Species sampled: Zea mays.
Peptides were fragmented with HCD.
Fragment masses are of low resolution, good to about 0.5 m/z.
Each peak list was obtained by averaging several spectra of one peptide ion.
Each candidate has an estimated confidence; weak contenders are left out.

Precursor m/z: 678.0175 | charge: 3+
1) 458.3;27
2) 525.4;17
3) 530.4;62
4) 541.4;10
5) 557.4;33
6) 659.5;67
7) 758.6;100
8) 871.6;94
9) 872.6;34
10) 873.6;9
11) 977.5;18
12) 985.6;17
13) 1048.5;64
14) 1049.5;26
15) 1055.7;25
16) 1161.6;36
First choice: GREDVSGEM(ox)ALLVEGLGVGK
Conf.: 0.90
Matched intensity: 92%
Bonds covered: 8 of 19
Assignments:
b4 458.3
y6 530.4
b5 557.4
y7 659.5
y8 758.6
y9 871.6
y9 isotope 872.6
b9 977.5
b10 1048.5
b10 isotope 1049.5
y11 1055.7
b11 1161.6